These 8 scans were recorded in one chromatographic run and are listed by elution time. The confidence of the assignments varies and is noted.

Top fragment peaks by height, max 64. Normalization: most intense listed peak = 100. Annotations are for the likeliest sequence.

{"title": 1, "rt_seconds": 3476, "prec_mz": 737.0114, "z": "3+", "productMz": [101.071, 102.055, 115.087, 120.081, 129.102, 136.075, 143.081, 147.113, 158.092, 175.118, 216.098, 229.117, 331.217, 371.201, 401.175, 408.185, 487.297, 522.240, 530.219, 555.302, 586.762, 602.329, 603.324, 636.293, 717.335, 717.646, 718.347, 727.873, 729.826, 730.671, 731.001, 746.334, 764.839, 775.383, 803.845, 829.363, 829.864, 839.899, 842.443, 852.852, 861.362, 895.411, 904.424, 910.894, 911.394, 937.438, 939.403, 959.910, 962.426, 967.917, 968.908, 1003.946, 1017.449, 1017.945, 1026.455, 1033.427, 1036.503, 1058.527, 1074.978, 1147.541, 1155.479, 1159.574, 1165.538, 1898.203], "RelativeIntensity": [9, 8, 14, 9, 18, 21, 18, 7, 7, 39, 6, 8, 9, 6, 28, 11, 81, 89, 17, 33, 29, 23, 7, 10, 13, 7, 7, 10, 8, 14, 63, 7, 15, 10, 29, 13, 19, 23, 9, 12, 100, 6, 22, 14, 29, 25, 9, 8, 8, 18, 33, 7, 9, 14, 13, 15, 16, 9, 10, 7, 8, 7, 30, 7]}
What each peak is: 175.118 y1 +R; 487.297 y5; 602.329 y6 +D; 937.438 y9 +GYD; 1036.503 y10 +V; 1165.538 y11 +E; 775.383 y14(2+) +RLD; 839.899 y15(2+) +E; 904.424 y16(2+) +E; 1026.455 y18(2+) +ED; 401.175 b3 +RED; 530.219 b4 +E; 408.185 b6(2+) +ER; 522.240 b8(2+) +LD; 586.762 b9(2+) +E; 636.293 b10(2+) +V; 746.334 b12(2+) +GY; 803.845 b13(2+) +D; 861.362 b14(2+) +D; 910.894 b15(2+) +V; 939.403 b16(2+) +G; 967.917 b17(2+) +G; 1017.449 b18(2+) +V; 158.092 y1-NH3; 371.201 y4-NH3; 1147.541 y11-H2O; 895.411 y16-H2O(2+); 1017.945 y18-NH3(2+); 1155.479 b9-NH3; 852.852 b14-NH3(2+); 730.671 precursor-H2O(3+); 731.001 precursor-NH3(3+); 229.117 internal-LD; 102.055 imm E; 136.075 imm Y; 911.394 b15(2+) M+1
Top hit: REDEERLDEVGYDDVGGVR as its M+1 isotope
Estimated confidence: firm
Neutral mass: 2208.012 Da (M+1 peak)

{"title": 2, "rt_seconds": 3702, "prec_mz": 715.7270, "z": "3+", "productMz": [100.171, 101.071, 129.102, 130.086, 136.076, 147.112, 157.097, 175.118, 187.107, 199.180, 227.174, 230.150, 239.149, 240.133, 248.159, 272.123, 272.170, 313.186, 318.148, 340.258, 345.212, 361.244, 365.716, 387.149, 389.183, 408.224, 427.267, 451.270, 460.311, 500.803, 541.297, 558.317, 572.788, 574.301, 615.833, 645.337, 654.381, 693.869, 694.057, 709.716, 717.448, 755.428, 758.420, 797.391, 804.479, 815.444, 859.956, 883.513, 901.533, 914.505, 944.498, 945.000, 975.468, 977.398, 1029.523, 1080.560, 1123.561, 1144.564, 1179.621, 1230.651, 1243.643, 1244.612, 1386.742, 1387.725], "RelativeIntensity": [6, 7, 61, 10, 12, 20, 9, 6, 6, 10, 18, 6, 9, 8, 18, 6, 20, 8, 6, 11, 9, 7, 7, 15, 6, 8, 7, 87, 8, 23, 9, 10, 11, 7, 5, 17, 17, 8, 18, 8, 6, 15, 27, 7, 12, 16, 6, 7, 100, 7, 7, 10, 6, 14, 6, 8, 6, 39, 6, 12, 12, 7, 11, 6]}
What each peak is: 147.112 y1 +K; 248.159 y2 +T; 361.244 y3 +L; 460.311 y4 +V; 717.448 y6 +KE; 804.479 y7 +S; 901.533 y8 +P; 451.270 y8(2+); 500.803 y9(2+) +V; 558.317 y10(2+) +D; 1230.651 y11 +D; 615.833 y11(2+); 1386.742 y13 +GV; 693.869 y13(2+); 944.498 y18(2+); 427.267 b4; 574.301 b5 +M[Oxidation]; 645.337 b6 +A; 758.420 b7 +I; 815.444 b8 +G; 408.224 b8(2+); 914.505 b9 +V; 1144.564 b11 +DD; 572.788 b11(2+); 129.102 y1-H2O; 130.086 y1-NH3; 230.150 y2-H2O; 883.513 y8-H2O; 239.149 b2-H2O; 240.133 b2-NH3; 1080.560 b11-CH4SO; 694.057 precursor-CH4SO(3+); 709.716 precursor-NH3(3+); 157.097 internal-GV; 272.123 internal-GVD; 313.186 internal-PSK; 318.148 internal-AVM[Oxidation]; 387.149 internal-GVDD; 389.183 internal-AVM[Oxidation]A; 541.297 internal-PSKEV; 654.381 internal-PSKEVL; 101.071 imm Q; 945.000 y18(2+) M+1
Top hit: KQAVM[Oxidation]AIGVDDVPSKEVLTK as its M+1 isotope
Estimated confidence: firm
Neutral mass: 2144.159 Da (M+1 peak)

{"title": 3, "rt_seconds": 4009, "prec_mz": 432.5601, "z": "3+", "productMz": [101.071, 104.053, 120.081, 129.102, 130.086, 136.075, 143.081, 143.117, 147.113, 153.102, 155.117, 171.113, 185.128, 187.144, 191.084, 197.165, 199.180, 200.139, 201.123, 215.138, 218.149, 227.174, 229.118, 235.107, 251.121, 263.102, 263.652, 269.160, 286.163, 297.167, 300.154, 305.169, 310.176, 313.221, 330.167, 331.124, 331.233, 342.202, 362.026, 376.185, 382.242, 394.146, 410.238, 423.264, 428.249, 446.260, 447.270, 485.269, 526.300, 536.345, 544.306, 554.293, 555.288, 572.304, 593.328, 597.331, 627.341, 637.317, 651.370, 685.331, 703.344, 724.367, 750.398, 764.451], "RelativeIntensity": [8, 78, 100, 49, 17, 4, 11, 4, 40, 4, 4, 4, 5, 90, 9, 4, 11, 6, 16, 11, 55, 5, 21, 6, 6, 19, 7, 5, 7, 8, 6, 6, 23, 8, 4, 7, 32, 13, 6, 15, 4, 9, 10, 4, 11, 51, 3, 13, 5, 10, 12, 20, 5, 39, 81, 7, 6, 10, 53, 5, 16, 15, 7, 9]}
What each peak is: 147.113 y1 +K; 218.149 y2 +A; 331.233 y3 +I; 446.260 y4 +D; 593.328 y5 +F; 297.167 y5(2+); 724.367 y6 +M; 313.221 b3 +KLA; 428.249 b4 +N[Deamidated]; 485.269 b5 +G; 572.304 b6 +S; 703.344 b7 +M; 129.102 y1-H2O; 130.086 y1-NH3; 200.139 y2-H2O; 201.123 y2-NH3; 410.238 b4-H2O; 554.293 b6-H2O; 685.331 b7-H2O; 544.306 a6; 185.128 internal-LA; 229.118 internal-DI; 235.107 internal-FD-CO; 263.102 internal-FD; 300.154 internal-LAN[Deamidated]; 331.124 internal-AN[Deamidated]GS; 376.185 internal-FDI; 104.053 imm M; 120.081 imm F
Top hit: KLAN[Deamidated]GSMFDIAK
Estimated confidence: firm
Neutral mass: 1294.658 Da

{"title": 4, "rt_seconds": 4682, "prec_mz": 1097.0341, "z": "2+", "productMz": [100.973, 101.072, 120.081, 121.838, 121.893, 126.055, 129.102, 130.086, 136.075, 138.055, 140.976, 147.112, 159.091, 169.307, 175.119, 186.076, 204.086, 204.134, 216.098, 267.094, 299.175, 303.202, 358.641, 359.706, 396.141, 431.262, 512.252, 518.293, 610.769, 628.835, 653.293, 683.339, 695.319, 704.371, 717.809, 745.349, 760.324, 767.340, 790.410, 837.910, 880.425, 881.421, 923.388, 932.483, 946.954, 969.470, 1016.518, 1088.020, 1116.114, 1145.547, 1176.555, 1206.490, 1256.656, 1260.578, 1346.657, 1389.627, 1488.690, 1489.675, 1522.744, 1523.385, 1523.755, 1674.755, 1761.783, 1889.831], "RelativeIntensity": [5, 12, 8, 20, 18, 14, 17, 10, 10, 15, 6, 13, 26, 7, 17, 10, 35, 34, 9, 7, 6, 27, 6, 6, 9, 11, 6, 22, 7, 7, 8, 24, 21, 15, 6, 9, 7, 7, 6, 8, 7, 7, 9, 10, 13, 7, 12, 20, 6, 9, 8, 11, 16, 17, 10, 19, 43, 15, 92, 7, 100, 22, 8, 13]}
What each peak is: 147.112 y1 +K; 204.134 y2 +G; 303.202 y3 +V; 431.262 y4 +Q; 518.293 y5 +S; 704.371 y6 +W; 932.483 y8 +EV; 1176.555 y10 +ED; 653.293 y11(2+) +E; 837.910 y14(2+) +NRV; 946.954 y16(2+) +FA; 1016.518 b9; 1145.547 b10 +E; 1260.578 b11 +D; 1389.627 b12 +E; 695.319 b12(2+); 1488.690 b13 +V; 1674.755 b14 +W; 1761.783 b15 +S; 881.421 b15(2+); 1889.831 b16 +Q; 129.102 y1-H2O; 130.086 y1-NH3; 1088.020 precursor-NH3(2+); 216.098 internal-SQ; 101.072 imm Q; 120.081 imm F; 159.091 imm W
Top hit: AVEFANRVEEDEVWSQVGK as its M+1 isotope
Estimated confidence: firm
Neutral mass: 2192.054 Da (M+1 peak)

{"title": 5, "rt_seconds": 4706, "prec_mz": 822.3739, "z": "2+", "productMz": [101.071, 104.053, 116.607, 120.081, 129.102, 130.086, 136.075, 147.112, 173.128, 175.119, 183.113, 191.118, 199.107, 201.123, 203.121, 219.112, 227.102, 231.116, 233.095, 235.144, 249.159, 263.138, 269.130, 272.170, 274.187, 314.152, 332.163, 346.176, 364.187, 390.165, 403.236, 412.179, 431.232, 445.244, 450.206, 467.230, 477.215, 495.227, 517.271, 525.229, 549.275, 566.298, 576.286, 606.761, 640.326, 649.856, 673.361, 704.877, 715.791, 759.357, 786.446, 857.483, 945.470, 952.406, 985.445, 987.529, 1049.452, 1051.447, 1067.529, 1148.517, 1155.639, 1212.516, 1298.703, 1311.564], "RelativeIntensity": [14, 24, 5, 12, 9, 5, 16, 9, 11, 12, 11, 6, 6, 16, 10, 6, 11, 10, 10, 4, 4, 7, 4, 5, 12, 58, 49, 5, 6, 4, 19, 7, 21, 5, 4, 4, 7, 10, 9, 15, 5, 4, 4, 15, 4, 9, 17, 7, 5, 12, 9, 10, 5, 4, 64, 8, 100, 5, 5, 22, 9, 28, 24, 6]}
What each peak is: 175.119 y1 +R; 272.170 y2 +P; 412.179 y6(2+); 952.406 y7 +E; 1049.452 y8 +P; 525.229 y8(2+); 1212.516 y9 +Y; 606.761 y9(2+); 201.123 b2 +VT; 332.163 b3 +M; 431.232 b4 +V; 759.357 y6-CH4SO; 1148.517 y9-CH4SO; 183.113 b2-H2O; 314.152 b3-H2O; 576.286 b5-H2O; 173.128 a2; 403.236 a4; 199.107 internal-PE-CO; 203.121 internal-MV-CO; 227.102 internal-PE; 231.116 internal-MV; 233.095 internal-TM; 235.144 internal-VY-CO; 263.138 internal-VY; 390.165 internal-YPE; 495.227 internal-TMVY; 104.053 imm M; 120.081 imm F; 136.075 imm Y
Top hit: VTMVYPEPFC[Carbamidomethyl]M[Oxidation]PR as its M+1 isotope
Estimated confidence: good
Neutral mass: 1642.733 Da (M+1 peak)

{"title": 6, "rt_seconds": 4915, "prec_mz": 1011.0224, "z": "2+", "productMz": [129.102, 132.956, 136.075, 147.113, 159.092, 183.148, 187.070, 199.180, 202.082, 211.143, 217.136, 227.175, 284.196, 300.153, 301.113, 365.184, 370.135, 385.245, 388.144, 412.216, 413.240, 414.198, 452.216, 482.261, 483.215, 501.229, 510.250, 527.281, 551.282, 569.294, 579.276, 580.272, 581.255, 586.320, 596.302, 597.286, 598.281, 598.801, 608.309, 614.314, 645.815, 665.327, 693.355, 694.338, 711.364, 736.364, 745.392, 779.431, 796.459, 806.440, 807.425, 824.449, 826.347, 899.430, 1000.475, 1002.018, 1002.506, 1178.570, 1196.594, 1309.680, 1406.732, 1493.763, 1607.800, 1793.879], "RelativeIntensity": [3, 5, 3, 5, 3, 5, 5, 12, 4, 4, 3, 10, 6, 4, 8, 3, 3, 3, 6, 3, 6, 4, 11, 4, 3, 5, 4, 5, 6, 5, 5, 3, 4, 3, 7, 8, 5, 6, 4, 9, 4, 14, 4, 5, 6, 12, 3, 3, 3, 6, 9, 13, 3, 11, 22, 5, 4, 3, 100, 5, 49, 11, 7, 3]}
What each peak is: 147.113 y1 +K; 365.184 y3 +SM; 452.216 y4 +S; 551.282 y5 +V; 608.309 y6 +G; 665.327 y7 +G; 736.364 y8 +A; 899.430 y9 +Y; 1000.475 y10 +T; 1196.594 y12 +PV; 598.801 y12(2+); 1309.680 y13 +I; 1406.732 y14 +P; 1493.763 y15 +S; 1607.800 y16 +N; 1793.879 y18 +GE; 227.175 b2 +LL; 284.196 b3 +G; 413.240 b4 +E; 527.281 b5 +N; 614.314 b6 +S; 711.364 b7 +P; 824.449 b8 +I; 129.102 y1-H2O; 510.250 b5-NH3; 596.302 b6-H2O; 597.286 b6-NH3; 693.355 b7-H2O; 694.338 b7-NH3; 806.440 b8-H2O; 807.425 b8-NH3; 199.180 a2; 385.245 a4; 586.320 a6; 796.459 a8; 1002.018 precursor-NH3(2+); 183.148 internal-PI-CO; 187.070 internal-GE; 202.082 internal-NS; 211.143 internal-PI; 300.153 internal-LGE; 301.113 internal-GEN; 388.144 internal-GENS; 412.216 internal-NSPI; 414.198 internal-LGEN; 136.075 imm Y
Top hit: LLGENSPIPVTYAGGVSSMK as its M+1 isotope
Estimated confidence: firm
Neutral mass: 2020.030 Da (M+1 peak)

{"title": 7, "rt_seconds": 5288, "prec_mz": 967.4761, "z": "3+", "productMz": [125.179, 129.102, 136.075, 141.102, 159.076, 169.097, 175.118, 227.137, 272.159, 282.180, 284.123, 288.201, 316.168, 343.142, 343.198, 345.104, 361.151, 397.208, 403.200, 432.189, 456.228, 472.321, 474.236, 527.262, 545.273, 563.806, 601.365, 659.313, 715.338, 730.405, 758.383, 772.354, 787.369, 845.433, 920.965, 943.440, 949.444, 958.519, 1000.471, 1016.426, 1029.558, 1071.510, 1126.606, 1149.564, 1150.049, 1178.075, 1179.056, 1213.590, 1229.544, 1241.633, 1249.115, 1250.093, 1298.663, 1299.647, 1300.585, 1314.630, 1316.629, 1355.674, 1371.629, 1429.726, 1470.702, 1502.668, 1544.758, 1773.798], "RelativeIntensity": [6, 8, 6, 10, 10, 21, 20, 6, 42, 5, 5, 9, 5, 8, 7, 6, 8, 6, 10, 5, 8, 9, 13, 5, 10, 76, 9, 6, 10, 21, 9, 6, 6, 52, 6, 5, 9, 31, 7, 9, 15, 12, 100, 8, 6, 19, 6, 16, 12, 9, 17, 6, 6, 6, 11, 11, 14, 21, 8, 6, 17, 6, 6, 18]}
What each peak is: 175.118 y1 +R; 288.201 y2 +I; 472.321 y4 +AL; 601.365 y5 +E; 730.405 y6 +E; 845.433 y7 +D; 958.519 y8 +I; 1029.558 y9 +A; 1126.606 y10 +P; 563.806 y10(2+); 1241.633 y11 +D; 1298.663 y12 +G; 1355.674 y13 +G; 1470.702 y14 +D; 920.965 y17(2+) +KEL; 1071.510 y19(2+) +WD; 1149.564 y21(2+) +GV; 1178.075 y22(2+) +G; 1213.590 y23(2+) +A; 1249.115 y24(2+) +A; 1314.630 y25(2+) +M; 159.076 b2 +SA; 272.159 b3 +I; 403.200 b4 +M; 474.236 b5 +A; 545.273 b6 +A; 659.313 b8 +GG; 758.383 b9 +V; 1316.629 b13; 1773.798 b18; 456.228 b5-H2O; 527.262 b6-H2O; 141.102 internal-PA-CO; 169.097 internal-PA; 282.180 internal-PAI; 284.123 internal-DPA; 316.168 internal-AIM; 345.104 internal-DGGD; 397.208 internal-DPAI
Top hit: SAIMAAGGVWDKELDGGDPAIDEEALIR as its M+1 isotope
Estimated confidence: firm
Neutral mass: 2899.406 Da (M+1 peak)

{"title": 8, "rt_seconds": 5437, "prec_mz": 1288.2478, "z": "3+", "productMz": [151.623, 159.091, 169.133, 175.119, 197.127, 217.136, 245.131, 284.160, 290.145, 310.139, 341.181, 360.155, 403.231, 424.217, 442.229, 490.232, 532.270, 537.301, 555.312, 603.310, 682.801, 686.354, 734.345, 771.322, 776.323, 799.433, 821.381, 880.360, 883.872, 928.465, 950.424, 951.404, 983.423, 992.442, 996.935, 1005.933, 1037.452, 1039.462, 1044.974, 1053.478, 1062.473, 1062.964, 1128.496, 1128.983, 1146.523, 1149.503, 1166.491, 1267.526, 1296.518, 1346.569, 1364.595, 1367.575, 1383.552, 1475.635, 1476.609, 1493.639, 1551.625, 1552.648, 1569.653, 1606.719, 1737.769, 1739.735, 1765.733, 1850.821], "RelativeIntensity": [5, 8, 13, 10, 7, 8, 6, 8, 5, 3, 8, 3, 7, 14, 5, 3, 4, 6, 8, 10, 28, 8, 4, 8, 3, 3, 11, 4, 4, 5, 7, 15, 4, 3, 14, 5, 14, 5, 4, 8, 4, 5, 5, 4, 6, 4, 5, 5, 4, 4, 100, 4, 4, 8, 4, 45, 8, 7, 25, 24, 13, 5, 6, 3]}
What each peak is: 175.119 y1 +R; 290.145 y2 +D; 403.231 y3 +L; 532.270 y4 +E; 603.310 y5 +A; 734.345 y6 +M; 821.381 y7 +S; 950.424 y8 +E; 1037.452 y9 +S; 1166.491 y10 +E; 1267.526 y11 +T; 1364.595 y12 +P; 682.801 y12(2+); 1493.639 y13 +E; 1606.719 y14 +I; 1737.769 y15 +M; 1850.821 y16 +L; 1146.523 y21(2+); 245.131 b2 +LM; 360.155 b3 +D; 880.360 b7; 951.404 b8 +A; 1149.503 b10 +PT; 1296.518 b11 +M[Oxidation]; 1383.552 b12 +S; 1569.653 b13 +W; 1005.933 b18(2+); 1062.473 b19(2+) +L; 1346.569 y12-H2O; 1475.635 y13-H2O; 1476.609 y13-NH3; 1039.462 y19-H2O(2+); 1551.625 b13-H2O; 776.323 b13-H2O(2+); 996.935 b18-H2O(2+); 1053.478 b19-H2O(2+); 217.136 a2; 169.133 internal-PV-CO; 197.127 internal-PV; 284.160 internal-PVS; 341.181 internal-PVSG; 442.229 internal-PVSGT; 555.312 internal-PVSGTL; 159.091 imm W
Top hit: LMDYGYHAPTM[Oxidation]SWPVSGTLMIEPTESESMAELDR as its M+2 isotope
Estimated confidence: fair
Could also be: LMDYGYHAPTMSW[Oxidation]PVSGTLMIEPTESESMAELDR as its M+2 isotope [speculative]
The doubt is over which residue is modified.
Neutral mass: 3861.722 Da (M+2 peak)

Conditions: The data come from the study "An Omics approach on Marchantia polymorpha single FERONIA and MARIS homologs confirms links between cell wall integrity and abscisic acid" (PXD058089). The sample was obtained from Marchantia polymorpha. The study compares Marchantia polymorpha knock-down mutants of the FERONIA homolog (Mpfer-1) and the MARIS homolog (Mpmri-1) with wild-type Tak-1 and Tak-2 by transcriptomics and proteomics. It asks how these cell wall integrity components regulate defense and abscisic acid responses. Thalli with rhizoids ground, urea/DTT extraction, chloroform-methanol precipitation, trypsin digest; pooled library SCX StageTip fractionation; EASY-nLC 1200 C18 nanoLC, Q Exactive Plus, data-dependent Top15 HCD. Sample details: run type: fraction series; material: thallus with rhizoids; pooled conditions: Tak-1, Tak-2, Mpfer-1, Mpmri-1; extract: strong cation exchange fractionation; fraction: SCX fraction 7. The protease used was trypsin. Instrument used: Q Exactive Plus. Fragmentation used: HCD.